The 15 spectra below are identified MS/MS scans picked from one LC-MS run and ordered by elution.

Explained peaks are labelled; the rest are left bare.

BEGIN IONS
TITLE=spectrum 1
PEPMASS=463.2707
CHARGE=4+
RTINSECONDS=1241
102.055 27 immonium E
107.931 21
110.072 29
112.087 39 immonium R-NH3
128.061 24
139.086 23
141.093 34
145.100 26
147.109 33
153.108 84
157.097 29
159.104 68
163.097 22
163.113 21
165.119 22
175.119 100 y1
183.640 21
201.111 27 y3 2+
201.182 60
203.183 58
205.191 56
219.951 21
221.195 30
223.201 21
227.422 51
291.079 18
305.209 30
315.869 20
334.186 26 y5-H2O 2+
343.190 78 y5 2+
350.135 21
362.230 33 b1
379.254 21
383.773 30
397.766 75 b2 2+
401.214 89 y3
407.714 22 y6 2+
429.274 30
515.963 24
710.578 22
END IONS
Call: (itraq8)-GK(itraq8)LEEQRPER
Estimated confidence: 98%
Other possibilities: none found

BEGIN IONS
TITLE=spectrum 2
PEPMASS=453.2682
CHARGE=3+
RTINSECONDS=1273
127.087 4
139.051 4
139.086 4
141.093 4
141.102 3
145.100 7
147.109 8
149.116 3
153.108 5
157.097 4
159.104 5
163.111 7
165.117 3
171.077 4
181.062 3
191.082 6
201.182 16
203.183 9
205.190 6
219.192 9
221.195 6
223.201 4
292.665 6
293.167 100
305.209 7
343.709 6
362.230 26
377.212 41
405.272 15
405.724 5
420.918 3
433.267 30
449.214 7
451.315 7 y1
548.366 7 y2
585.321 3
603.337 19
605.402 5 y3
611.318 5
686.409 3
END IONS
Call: (itraq8)-YLGDGPK(itraq8)
Estimated confidence: 90%
Other possibilities: none found

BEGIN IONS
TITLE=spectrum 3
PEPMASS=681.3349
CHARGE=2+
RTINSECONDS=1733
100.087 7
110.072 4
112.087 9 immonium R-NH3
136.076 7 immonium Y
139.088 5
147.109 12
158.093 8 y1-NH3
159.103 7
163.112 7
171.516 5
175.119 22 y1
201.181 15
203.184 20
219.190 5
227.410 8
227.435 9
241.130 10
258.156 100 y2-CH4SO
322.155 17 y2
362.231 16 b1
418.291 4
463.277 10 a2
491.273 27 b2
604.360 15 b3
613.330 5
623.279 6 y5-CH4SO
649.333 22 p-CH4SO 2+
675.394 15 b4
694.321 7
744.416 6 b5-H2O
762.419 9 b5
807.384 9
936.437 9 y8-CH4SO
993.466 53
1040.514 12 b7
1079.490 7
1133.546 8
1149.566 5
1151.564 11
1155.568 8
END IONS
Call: (itraq8)-GELASYDM(ox)R
Estimated confidence: 99%
Other possibilities: none found

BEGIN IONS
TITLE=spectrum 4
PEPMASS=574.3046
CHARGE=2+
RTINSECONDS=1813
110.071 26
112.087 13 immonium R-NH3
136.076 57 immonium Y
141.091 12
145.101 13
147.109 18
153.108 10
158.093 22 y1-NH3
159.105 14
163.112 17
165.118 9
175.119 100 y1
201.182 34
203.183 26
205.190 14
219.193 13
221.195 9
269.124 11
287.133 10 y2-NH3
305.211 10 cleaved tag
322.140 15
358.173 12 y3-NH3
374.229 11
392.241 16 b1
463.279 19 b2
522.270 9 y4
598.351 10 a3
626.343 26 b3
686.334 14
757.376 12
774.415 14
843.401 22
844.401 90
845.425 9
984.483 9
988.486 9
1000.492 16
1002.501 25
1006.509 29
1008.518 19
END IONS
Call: (itraq8)-SAYFAER
Estimated confidence: 90%
Other possibilities: none found

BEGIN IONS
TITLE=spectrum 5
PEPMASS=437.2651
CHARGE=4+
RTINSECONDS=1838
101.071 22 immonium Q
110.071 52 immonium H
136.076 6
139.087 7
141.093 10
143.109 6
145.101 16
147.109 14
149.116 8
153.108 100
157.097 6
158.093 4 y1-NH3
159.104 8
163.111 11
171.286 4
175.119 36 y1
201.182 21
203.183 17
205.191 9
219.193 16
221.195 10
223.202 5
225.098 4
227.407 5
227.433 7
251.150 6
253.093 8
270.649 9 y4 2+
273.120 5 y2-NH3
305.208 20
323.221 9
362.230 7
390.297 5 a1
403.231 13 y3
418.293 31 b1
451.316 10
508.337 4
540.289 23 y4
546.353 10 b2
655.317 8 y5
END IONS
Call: (itraq8)-IQLK(itraq8)DHIDR
Estimated confidence: 99%
Other possibilities: none found

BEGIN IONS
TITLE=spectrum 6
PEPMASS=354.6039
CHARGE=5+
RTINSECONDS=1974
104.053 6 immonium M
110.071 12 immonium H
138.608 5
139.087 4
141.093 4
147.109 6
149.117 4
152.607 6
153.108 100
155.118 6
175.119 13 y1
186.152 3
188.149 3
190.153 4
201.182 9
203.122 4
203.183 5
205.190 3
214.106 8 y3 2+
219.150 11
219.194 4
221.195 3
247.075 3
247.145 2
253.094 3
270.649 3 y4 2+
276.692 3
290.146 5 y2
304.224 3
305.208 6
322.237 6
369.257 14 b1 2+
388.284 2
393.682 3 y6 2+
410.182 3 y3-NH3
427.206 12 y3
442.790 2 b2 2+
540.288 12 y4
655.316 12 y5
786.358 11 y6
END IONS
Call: (itraq8)-K(itraq8)FVMDIHDR
Estimated confidence: 99%
Other possibilities: none found

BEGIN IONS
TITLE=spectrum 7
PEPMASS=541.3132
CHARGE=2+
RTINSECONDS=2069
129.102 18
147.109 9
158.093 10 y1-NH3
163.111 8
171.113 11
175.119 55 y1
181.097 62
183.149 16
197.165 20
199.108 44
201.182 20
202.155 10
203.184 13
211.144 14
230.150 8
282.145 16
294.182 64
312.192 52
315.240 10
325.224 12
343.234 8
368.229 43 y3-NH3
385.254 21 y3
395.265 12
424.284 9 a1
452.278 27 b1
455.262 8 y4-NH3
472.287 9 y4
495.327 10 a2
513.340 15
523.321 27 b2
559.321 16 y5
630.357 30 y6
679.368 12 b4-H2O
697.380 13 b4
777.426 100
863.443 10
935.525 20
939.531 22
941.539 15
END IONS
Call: (itraq8)-FASSPLR
Estimated confidence: 90%
Other possibilities: none found

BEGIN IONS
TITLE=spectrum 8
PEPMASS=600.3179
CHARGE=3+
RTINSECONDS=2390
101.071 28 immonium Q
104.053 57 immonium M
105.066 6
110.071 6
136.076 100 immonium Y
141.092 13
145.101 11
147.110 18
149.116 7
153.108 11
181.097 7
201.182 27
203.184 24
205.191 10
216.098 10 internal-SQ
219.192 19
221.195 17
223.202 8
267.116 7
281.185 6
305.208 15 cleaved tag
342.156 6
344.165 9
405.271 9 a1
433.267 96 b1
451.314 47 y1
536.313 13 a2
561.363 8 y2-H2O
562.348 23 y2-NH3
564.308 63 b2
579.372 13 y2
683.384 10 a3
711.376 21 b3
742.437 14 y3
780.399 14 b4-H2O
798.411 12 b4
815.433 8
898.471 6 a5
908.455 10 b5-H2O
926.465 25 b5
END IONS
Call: (itraq8)-QMFSQMYQK(itraq8)
Estimated confidence: 99%
Other possibilities: none found

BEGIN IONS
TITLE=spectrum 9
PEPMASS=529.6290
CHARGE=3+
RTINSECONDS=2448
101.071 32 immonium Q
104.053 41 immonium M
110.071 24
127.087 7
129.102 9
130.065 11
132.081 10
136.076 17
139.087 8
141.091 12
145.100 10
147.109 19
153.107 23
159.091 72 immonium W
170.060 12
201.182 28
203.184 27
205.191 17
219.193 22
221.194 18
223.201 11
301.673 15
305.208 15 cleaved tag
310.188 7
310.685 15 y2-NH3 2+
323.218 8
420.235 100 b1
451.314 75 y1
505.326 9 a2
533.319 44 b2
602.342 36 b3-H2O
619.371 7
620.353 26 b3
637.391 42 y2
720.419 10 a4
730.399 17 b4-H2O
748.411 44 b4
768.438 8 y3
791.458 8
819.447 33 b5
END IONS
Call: (itraq8)-DLSQAMWK(itraq8)
Estimated confidence: 99%
Other possibilities: none found

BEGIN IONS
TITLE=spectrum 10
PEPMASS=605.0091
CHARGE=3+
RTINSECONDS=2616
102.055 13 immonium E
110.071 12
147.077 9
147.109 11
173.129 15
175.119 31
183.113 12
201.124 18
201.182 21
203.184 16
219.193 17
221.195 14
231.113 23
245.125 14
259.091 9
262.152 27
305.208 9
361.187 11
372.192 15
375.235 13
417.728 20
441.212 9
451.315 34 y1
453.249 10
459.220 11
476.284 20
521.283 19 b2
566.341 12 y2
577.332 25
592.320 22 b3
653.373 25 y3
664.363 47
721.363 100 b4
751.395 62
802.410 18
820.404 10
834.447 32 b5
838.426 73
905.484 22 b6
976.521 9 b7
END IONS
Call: (itraq8)-SEAELAAALSDK(itraq8)
Estimated confidence: 99%
Other possibilities: none found

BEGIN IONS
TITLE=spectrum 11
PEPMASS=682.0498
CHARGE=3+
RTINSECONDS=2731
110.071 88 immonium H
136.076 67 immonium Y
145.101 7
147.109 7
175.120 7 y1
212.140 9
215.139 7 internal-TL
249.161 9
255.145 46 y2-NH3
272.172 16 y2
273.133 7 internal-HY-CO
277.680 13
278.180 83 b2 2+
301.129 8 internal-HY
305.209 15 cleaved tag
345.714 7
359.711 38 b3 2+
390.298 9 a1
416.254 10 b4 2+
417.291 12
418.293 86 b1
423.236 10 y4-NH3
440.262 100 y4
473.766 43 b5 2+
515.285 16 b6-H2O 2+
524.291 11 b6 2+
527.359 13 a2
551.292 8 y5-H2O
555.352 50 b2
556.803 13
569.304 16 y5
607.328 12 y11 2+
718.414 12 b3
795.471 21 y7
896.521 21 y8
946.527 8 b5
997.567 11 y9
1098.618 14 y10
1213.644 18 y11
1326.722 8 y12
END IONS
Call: (itraq8)-IHYLDTTTLIEPAPR
Estimated confidence: 99%
Other possibilities: none found

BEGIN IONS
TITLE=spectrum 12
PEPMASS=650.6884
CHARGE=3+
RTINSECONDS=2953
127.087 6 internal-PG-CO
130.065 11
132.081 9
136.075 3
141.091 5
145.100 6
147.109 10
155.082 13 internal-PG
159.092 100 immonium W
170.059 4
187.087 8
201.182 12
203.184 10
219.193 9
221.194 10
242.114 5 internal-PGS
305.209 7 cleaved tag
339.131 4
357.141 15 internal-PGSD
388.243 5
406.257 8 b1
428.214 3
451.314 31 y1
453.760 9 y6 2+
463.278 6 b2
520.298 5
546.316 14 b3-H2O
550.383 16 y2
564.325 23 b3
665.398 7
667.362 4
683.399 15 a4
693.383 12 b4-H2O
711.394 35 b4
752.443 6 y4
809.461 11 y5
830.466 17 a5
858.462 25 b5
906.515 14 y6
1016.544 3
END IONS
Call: (itraq8)-TGTFFWPGSDVK(itraq8)
Estimated confidence: 99%
Other possibilities: none found

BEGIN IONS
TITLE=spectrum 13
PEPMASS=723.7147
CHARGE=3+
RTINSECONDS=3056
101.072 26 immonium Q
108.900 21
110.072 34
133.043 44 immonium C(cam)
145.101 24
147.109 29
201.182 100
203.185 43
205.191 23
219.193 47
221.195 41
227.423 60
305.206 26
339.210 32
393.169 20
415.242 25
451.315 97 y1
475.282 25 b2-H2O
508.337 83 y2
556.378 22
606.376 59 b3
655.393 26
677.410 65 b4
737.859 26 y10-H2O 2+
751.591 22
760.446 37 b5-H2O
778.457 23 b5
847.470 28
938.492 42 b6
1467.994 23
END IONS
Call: (itraq8)-TSLATC(cam)FAQETFGK(itraq8)
Estimated confidence: 90%
Other possibilities: none found

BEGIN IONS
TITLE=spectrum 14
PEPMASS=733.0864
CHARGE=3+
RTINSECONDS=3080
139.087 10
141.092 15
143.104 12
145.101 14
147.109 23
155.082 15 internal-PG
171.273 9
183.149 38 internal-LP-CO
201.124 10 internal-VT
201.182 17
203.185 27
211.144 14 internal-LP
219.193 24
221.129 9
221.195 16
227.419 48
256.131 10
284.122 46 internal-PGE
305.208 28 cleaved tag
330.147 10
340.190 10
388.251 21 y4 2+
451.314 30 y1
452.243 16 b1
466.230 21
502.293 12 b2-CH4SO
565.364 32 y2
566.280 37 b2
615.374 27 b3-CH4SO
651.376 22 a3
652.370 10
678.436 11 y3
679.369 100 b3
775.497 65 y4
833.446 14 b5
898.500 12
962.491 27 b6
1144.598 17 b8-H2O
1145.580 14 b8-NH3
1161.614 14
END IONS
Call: (itraq8)-M(ox)NLPGEVTFLPLNK(itraq8)
Estimated confidence: 99%
Other possibilities: none found

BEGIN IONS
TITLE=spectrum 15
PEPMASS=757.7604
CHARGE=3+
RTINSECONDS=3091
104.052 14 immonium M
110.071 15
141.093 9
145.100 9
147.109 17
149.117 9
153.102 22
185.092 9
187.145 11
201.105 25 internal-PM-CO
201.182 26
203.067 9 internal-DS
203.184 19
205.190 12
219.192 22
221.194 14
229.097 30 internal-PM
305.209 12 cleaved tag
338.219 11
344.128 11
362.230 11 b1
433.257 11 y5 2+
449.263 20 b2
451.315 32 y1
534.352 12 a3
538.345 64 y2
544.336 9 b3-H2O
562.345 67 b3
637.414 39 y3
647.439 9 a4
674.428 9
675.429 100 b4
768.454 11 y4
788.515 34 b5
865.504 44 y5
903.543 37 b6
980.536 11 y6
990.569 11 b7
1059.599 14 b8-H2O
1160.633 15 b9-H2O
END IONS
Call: (itraq8)-GSLLIDSSTIDPMVSK(itraq8)
Estimated confidence: 99%
Other possibilities: none found

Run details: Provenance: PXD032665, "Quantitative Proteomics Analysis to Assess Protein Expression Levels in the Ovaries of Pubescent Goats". The sample material stems from Capra hircus. Sample conditions: strain: Anhui white goat; material: ovary; itraq mix: prepubertal and pubertal ovaries. Digest: trypsin. Instrument for these spectra: Q Exactive HF.